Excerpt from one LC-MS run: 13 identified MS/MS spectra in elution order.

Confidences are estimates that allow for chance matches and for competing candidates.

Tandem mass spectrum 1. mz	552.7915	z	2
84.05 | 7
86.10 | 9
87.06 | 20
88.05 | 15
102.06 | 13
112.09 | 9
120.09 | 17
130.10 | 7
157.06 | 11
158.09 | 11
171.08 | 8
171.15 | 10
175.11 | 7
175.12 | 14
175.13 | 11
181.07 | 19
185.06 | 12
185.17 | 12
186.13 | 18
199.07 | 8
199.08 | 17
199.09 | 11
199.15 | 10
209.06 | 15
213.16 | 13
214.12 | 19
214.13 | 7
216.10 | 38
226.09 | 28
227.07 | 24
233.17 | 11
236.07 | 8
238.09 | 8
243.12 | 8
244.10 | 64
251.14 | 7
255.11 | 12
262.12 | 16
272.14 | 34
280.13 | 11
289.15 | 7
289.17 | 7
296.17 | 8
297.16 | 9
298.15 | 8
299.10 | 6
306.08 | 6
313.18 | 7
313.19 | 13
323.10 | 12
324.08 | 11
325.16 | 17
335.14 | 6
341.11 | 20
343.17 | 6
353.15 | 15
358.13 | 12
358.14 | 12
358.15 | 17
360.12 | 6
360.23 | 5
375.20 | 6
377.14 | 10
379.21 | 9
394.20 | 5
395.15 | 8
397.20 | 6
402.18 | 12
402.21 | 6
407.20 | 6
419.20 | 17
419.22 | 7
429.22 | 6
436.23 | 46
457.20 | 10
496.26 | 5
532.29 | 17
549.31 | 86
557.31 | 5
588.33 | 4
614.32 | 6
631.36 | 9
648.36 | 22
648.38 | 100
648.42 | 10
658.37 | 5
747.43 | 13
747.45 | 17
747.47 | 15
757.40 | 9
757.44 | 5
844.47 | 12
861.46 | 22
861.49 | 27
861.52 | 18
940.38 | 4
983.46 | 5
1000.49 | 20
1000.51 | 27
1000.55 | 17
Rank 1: NENVVLFNR
How sure: secure
Mass error: -3.5 ppm
Peak labels: 175.11 is y1, 289.15 is y2, 436.23 is y3, 549.31 is y4, 648.38 is y5, 747.45 is y6, 861.49 is y7, 244.10 is b2, 358.14 is b3, 457.20 is b4, 158.09 is y1-NH3, 272.14 is y2-NH3, 419.20 is y3-NH3, 532.29 is y4-NH3, 631.36 is y5-NH3, 844.47 is y7-NH3, 226.09 is b2-H2O, 227.07 is b2-NH3, 341.11 is b3-NH3, 216.10 is a2, 213.16 is int(VL), 214.12 is int(NV), 313.18 is int(NVV), 360.23 is int(VLF), 375.20 is int(LFN)

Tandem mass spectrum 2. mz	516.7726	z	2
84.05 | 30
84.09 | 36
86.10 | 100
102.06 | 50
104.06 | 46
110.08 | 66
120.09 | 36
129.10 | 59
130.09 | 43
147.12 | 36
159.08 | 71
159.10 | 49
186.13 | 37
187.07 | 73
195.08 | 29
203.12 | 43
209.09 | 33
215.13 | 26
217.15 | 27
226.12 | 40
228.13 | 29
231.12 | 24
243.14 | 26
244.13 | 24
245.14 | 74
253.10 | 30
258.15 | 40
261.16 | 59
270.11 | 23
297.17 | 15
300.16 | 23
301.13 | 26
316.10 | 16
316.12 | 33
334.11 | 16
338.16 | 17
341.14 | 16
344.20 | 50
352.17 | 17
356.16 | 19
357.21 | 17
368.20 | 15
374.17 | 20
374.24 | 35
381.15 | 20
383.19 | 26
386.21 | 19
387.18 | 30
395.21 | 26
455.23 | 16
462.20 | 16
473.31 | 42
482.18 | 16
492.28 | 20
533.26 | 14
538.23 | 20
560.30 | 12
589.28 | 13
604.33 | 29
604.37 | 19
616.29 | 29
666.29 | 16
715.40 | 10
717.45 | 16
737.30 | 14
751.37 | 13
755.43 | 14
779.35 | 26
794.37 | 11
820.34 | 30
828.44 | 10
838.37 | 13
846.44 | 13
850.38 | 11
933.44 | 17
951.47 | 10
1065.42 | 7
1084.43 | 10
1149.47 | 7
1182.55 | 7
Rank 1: DAEIMVLNK
How sure: secure
Mass error: -1.4 ppm
Peak labels: 147.12 is y1, 261.16 is y2, 374.24 is y3, 473.31 is y4, 604.33 is y5, 717.45 is y6, 187.07 is b2, 316.12 is b3, 129.10 is y1-H2O, 130.09 is y1-NH3, 244.13 is y2-NH3, 357.21 is y3-NH3, 828.44 is y7-H2O, 159.08 is a2, 344.20 is int(IMV)

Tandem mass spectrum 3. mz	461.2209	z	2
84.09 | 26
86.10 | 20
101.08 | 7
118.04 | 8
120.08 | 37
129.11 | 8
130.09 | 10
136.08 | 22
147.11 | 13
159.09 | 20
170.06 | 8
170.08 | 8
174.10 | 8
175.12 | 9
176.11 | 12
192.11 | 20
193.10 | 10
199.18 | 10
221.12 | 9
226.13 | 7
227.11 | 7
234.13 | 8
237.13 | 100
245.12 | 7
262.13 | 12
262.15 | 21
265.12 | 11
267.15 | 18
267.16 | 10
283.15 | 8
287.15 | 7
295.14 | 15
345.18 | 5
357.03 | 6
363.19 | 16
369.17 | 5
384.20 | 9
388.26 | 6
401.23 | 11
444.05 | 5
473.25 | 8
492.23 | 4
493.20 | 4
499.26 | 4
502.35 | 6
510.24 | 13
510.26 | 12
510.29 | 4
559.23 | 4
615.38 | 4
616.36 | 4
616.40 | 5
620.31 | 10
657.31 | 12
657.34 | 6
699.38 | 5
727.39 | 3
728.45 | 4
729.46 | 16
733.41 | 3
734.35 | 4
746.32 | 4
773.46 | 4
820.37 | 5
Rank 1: TYFFTDK
How sure: secure
Mass error: -0.8 ppm
Peak labels: 147.11 is y1, 262.13 is y2, 363.19 is y3, 510.26 is y4, 657.34 is y5, 820.37 is y6, 265.12 is b2, 245.12 is y2-NH3, 345.18 is y3-H2O, 492.23 is y4-H2O, 237.13 is a2, 384.20 is a3, 120.08 is immonium F, 136.08 is immonium Y

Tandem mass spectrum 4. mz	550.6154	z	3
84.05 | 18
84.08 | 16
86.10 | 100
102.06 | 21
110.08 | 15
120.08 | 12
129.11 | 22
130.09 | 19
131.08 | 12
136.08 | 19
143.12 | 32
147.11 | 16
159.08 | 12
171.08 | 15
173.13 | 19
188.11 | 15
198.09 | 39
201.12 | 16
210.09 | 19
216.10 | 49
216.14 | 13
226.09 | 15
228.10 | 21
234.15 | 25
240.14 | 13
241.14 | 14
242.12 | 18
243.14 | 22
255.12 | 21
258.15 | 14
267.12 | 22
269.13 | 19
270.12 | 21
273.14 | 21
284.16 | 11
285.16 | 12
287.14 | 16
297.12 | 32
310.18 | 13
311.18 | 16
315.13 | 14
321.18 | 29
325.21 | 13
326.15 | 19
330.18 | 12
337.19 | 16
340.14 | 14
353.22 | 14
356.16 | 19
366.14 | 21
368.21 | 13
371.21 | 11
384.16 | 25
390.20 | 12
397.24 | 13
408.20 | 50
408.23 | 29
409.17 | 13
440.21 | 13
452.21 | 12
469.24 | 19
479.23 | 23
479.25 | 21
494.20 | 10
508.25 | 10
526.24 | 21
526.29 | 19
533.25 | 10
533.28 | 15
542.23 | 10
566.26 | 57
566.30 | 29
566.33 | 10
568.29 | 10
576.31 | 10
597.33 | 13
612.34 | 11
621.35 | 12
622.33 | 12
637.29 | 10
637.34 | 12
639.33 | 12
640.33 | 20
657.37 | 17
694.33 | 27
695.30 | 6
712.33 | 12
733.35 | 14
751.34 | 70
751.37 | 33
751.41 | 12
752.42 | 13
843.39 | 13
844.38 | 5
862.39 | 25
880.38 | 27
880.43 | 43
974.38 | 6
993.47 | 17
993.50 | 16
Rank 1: GLNTASLIEGGASASSSK
How sure: secure
Mass error: -1.5 ppm
Peak labels: 147.11 is y1, 234.15 is y2, 321.18 is y3, 408.20 is y4, 479.25 is y5, 566.26 is y6, 637.34 is y7, 694.33 is y8, 751.37 is y9, 880.38 is y10, 993.47 is y11, 597.33 is y13++, 285.16 is b3, 657.37 is b7, 129.11 is y1-H2O, 130.09 is y1-NH3, 216.14 is y2-H2O, 390.20 is y4-H2O, 733.35 is y9-H2O, 862.39 is y10-H2O, 368.21 is b4-H2O, 440.21 is b5-NH3, 526.24 is b6-H2O, 639.33 is b7-H2O, 640.33 is b7-NH3, 752.42 is b8-H2O, 143.12 is a2, 198.09 is int(GAS-H2O), 216.10 is int(GAS), 269.13 is int(NTA-H2O), 287.14 is int(NTA), 84.05 is immonium E-H2O

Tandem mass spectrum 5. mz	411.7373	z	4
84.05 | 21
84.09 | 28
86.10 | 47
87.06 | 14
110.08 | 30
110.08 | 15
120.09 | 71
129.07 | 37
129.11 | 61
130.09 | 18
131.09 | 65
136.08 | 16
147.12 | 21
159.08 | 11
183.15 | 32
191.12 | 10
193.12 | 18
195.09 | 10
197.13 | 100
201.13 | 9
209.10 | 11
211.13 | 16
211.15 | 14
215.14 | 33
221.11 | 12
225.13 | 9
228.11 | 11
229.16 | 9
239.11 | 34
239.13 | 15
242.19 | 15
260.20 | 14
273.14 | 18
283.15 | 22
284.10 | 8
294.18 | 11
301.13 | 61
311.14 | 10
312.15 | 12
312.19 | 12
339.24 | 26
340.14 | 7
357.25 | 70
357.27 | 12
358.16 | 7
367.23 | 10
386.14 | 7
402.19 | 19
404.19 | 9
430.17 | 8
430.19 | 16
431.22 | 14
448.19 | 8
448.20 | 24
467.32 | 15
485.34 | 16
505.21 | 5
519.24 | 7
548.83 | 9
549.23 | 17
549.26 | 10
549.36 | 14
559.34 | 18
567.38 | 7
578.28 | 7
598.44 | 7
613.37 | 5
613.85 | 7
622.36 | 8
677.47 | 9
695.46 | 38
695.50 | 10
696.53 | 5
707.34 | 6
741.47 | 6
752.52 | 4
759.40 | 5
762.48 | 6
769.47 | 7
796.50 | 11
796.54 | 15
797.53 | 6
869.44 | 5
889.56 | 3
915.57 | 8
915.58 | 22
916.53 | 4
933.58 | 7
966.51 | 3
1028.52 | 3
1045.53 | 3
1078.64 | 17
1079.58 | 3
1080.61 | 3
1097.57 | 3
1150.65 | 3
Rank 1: EISAFYHTPLKPIK
How sure: secure
Mass error: +7.2 ppm
Peak labels: 147.12 is y1, 260.20 is y2, 357.25 is y3, 485.34 is y4, 598.44 is y5, 695.50 is y6, 796.54 is y7, 933.58 is y8, 548.83 is y9++, 622.36 is y10++, 130.09 is y1-NH3, 242.19 is y2-H2O, 339.24 is y3-H2O, 915.58 is y8-H2O, 916.53 is y8-NH3, 1078.64 is y9-H2O, 613.37 is y10-H2O++, 613.85 is y10-NH3++, 225.13 is b2-H2O, 312.15 is b3-H2O, 1028.52 is b9-H2O, 215.14 is a2

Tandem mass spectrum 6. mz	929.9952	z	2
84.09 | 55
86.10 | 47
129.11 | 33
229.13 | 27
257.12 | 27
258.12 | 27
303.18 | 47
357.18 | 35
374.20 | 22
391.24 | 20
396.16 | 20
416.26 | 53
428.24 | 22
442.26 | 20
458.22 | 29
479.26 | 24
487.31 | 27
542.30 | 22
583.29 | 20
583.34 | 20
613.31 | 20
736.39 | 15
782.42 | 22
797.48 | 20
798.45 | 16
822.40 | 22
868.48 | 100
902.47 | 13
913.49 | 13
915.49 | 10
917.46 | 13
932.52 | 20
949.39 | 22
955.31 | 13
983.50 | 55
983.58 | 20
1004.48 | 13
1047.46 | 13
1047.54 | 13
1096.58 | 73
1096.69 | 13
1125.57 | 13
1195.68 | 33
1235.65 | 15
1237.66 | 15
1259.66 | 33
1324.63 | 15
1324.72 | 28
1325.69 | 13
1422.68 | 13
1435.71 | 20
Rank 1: KLTQEVIDANM[Oxidation]LAIQR
How sure: probable
Mass error: -12.0 ppm
Peak labels: 303.18 is y2, 416.26 is y3, 487.31 is y4, 932.52 is y8, 1047.54 is y9, 1259.66 is b11, 797.48 is y7-CH4SO, 915.49 is y8-NH3, 1195.68 is y11-CH4SO, 1324.72 is y12-CH4SO, 357.18 is int(QEV), 129.11 is immonium R

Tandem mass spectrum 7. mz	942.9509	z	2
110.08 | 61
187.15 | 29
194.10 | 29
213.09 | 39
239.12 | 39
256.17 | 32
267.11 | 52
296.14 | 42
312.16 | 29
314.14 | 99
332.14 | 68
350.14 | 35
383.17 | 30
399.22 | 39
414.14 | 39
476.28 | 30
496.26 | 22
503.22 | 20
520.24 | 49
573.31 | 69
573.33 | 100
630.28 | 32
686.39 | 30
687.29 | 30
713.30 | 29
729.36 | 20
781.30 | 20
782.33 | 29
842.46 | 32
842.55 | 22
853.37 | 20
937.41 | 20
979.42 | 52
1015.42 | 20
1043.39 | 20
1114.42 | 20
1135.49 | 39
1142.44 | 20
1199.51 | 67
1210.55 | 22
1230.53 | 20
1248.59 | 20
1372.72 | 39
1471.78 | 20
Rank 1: HEM[Oxidation]VAEC[Carbamidomethyl]AVVGIPDTIK
How sure: secure
Mass error: -13.2 ppm
Peak labels: 476.28 is y4, 573.33 is y5, 686.39 is y6, 1372.72 is y13, 1471.78 is y14, 267.11 is b2, 414.14 is b3, 713.30 is b6, 1043.39 is b9, 1199.51 is b11, 979.42 is b9-CH4SO, 239.12 is a2, 1015.42 is a9, 256.17 is int(VVG), 314.14 is int(PDT)

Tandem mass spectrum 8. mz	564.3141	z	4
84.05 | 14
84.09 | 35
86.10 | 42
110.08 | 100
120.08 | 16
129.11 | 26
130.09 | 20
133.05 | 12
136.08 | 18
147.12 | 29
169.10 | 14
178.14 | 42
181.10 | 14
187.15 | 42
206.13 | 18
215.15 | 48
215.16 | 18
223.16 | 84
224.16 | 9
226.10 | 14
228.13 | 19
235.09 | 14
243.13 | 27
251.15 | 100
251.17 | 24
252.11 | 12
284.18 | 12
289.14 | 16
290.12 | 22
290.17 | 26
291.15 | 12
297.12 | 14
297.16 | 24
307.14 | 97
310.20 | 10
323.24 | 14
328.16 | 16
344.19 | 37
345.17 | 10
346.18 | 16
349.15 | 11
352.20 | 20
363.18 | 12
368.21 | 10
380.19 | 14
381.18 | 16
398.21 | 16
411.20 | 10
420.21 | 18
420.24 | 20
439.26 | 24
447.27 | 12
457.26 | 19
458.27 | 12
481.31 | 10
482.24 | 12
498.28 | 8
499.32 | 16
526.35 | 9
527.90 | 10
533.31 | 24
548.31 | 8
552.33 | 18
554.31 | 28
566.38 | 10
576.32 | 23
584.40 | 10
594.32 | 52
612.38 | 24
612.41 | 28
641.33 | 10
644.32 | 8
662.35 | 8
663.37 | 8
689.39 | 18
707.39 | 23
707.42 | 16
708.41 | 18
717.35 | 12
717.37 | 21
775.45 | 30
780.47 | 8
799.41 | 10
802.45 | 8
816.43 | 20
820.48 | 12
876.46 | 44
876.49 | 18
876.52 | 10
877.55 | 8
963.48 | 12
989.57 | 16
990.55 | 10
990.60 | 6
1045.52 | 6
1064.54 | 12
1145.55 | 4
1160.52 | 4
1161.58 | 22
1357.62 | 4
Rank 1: KVIISAPAQNAPTFVYGVNHK
How sure: probable
Mass error: +0.1 ppm
Peak labels: 284.18 is y2, 398.21 is y3, 554.31 is y5, 717.37 is y6, 816.43 is y7, 963.48 is y8, 1064.54 is y9, 1161.58 is y10, 612.41 is b6, 780.47 is b8, 381.18 is y3-NH3, 799.41 is y7-NH3, 323.24 is b3-H2O
Likely also present: HLTIELLC[Carbamidomethyl]K (2+, m/z 563.82): 251.15 is b2, 307.14 is y2, 352.20 is b3, 533.31 is y4, 594.32 is b5, 662.35 is y5, 775.45 is y6, 876.49 is y7, 989.57 is y8

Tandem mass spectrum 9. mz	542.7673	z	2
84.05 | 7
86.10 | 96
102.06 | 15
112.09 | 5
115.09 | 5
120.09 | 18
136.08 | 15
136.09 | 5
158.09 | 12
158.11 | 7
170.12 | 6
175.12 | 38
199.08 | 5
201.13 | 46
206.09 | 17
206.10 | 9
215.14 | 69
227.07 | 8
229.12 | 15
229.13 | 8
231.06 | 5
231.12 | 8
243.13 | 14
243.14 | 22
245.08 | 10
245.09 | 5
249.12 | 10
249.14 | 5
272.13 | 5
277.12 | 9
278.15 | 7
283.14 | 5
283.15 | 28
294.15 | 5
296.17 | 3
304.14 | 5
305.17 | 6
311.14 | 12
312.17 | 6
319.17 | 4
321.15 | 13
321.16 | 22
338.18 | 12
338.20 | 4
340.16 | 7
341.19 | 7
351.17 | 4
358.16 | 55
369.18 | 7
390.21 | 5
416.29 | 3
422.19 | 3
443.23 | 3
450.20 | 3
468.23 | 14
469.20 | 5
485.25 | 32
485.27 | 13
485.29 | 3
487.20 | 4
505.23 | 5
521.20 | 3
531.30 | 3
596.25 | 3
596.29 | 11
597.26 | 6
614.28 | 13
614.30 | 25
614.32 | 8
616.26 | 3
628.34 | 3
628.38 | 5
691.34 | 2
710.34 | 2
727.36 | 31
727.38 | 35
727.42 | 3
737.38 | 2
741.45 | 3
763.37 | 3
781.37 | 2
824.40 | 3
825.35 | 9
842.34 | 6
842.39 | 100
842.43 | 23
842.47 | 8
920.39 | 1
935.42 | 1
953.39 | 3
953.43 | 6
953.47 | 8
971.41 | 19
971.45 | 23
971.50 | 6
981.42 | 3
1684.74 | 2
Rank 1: LEDIEFYR
How sure: secure
Mass error: -3.3 ppm
Peak labels: 175.12 is y1, 338.18 is y2, 485.25 is y3, 614.30 is y4, 727.38 is y5, 842.39 is y6, 971.45 is y7, 243.13 is b2, 358.16 is b3, 158.09 is y1-NH3, 321.15 is y2-NH3, 468.23 is y3-NH3, 596.29 is y4-H2O, 597.26 is y4-NH3, 710.34 is y5-NH3, 824.40 is y6-H2O, 825.35 is y6-NH3, 953.43 is y7-H2O, 340.16 is b3-H2O, 215.14 is a2, 201.13 is int(DI-CO), 227.07 is int(ED-H2O), 229.12 is int(DI), 245.08 is int(ED), 283.14 is int(FY-CO), 311.14 is int(FY), 390.21 is int(IEF), 487.20 is int(EDIE), 505.23 is int(DIEF)

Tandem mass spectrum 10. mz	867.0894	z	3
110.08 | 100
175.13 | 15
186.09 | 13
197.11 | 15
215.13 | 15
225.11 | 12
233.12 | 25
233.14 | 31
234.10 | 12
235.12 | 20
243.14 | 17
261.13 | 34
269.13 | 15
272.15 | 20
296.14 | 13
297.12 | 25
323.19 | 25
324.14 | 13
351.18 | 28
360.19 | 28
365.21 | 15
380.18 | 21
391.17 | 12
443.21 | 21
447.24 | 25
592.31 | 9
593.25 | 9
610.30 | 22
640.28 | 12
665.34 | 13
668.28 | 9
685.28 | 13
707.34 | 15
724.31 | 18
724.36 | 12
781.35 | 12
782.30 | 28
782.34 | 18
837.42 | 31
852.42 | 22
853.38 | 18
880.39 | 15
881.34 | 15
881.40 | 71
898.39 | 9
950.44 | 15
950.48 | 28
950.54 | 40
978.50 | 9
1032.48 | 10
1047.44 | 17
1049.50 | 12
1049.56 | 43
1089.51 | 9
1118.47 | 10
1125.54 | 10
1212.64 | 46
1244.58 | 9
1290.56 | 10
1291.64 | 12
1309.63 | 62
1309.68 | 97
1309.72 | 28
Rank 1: QGGAFSHGGVPSAHPYVLLNYTGNR
How sure: secure
Mass error: -10.1 ppm
Peak labels: 175.13 is y1, 447.24 is y4, 610.30 is y5, 724.31 is y6, 837.42 is y7, 950.48 is y8, 1049.56 is y9, 1212.64 is y10, 1309.68 is y11, 186.09 is b2, 685.28 is b7, 898.39 is b10, 1290.56 is b14, 592.31 is y5-H2O, 593.25 is y5-NH3, 707.34 is y6-NH3, 1291.64 is y11-H2O, 225.11 is b3-H2O, 296.14 is b4-H2O, 297.12 is b4-NH3, 443.21 is b5-H2O, 668.28 is b7-NH3, 781.35 is b9-H2O, 782.34 is b9-NH3, 391.17 is b9-H2O++, 880.39 is b10-H2O, 881.40 is b10-NH3, 351.18 is int(HGGV), 360.19 is int(PYV)

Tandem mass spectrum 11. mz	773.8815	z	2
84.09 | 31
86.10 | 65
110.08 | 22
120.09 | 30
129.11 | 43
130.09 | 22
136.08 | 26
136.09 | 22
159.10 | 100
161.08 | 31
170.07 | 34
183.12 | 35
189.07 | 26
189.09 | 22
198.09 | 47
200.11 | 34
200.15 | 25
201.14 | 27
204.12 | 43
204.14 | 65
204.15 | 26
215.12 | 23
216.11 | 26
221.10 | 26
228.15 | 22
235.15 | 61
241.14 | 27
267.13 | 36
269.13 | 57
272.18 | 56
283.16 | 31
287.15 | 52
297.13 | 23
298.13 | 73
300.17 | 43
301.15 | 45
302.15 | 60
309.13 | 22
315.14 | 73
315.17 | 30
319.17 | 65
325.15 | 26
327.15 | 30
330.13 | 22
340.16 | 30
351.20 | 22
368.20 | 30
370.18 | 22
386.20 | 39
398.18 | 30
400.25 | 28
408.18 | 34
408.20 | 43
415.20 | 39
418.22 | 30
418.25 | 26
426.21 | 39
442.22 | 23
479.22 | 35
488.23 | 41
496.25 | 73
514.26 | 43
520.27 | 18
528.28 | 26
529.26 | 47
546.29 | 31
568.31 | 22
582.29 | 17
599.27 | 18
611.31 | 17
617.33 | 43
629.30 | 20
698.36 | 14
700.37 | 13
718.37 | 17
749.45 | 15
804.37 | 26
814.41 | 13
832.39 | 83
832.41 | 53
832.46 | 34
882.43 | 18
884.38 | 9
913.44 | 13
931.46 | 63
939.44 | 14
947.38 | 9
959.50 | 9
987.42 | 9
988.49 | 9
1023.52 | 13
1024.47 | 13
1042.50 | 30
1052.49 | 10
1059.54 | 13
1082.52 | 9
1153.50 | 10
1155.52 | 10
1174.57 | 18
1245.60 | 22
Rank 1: GMIWQVGGTAQVDGK
How sure: secure
Mass error: -8.1 ppm
Peak labels: 204.14 is y2, 319.17 is y3, 418.22 is y4, 546.29 is y5, 617.33 is y6, 718.37 is y7, 832.41 is y9, 931.46 is y10, 1059.54 is y11, 1245.60 is y12, 189.07 is b2, 302.15 is b3, 488.23 is b4, 301.15 is y3-H2O, 528.28 is y5-H2O, 529.26 is y5-NH3, 700.37 is y7-H2O, 814.41 is y9-H2O, 408.20 is y9-NH3++, 1042.50 is y11-NH3, 599.27 is b5-NH3, 913.44 is b9-NH3, 161.08 is a2, 315.17 is int(VGGT)

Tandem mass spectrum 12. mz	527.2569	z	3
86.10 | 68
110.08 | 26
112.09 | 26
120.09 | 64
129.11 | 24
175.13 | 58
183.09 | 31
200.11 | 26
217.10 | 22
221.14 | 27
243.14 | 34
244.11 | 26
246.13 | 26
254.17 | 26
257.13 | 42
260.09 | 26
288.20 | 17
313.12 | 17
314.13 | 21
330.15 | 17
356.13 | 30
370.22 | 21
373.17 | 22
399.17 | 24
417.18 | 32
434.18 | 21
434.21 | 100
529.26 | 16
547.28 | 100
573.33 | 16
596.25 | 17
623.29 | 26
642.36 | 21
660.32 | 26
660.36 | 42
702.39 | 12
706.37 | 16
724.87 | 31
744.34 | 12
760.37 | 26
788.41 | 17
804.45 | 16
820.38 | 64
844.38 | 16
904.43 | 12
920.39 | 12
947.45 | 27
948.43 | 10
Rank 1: AQGIENFC[Carbamidomethyl]ILSGDR
How sure: probable
Mass error: +1.8 ppm
Peak labels: 434.21 is y4, 547.28 is y5, 660.36 is y6, 820.38 is y7, 257.13 is b3, 370.22 is b4, 760.37 is b7, 920.39 is b8, 330.15 is y3-NH3, 417.18 is y4-NH3, 529.26 is y5-H2O, 642.36 is y6-H2O, 596.25 is b6-NH3, 373.17 is int(LSGD), 129.11 is immonium R

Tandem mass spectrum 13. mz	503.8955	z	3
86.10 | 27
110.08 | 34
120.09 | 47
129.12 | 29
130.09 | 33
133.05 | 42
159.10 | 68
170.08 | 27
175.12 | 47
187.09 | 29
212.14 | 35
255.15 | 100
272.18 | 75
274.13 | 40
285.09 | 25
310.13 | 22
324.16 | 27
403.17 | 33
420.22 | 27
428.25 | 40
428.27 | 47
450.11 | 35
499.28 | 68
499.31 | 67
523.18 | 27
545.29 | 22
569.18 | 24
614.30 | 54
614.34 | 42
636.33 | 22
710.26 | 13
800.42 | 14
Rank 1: LC[Carbamidomethyl]EC[Carbamidomethyl]FWDAGVPR
How sure: secure
Mass error: +7.0 ppm
Peak labels: 175.12 is y1, 272.18 is y2, 428.27 is y4, 499.31 is y5, 614.34 is y6, 800.42 is y7, 274.13 is b2, 403.17 is b3, 255.15 is y2-NH3, 129.12 is immonium R, 159.10 is immonium W

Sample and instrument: Conditions of this sample: organism: Helicobacter pylori. Protease for the digest: trypsin.